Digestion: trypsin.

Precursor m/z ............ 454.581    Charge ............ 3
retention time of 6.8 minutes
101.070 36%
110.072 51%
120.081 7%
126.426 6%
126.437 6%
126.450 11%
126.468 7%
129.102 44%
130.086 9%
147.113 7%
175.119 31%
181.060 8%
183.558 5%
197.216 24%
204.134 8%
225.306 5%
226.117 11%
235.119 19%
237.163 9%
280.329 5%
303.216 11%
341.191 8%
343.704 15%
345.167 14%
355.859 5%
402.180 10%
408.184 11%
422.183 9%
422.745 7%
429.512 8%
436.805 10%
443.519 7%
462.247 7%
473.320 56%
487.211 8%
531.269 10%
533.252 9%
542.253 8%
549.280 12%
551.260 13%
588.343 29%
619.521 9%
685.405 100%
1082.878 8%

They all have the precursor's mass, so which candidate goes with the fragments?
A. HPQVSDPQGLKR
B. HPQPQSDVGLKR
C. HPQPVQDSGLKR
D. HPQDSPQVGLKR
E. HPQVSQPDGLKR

HPQVSQPDGLKR, choice E. Totals of matched b and y ions: 7 for A, 5 for B, 5 for C, 5 for D and 9 for E.

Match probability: 99%
What each peak is: 101.070 (immonium Q), 110.072 (immonium H), 175.119 (y1), 226.117 (int(PQ)), 235.119 (b2), 237.163 (y4 2+), 303.216 (y2), 345.167 (b3-H2O), 462.247 (b4), 473.320 (y4), 531.269 (b5-H2O), 549.280 (b5), 588.343 (y5), 685.405 (y6)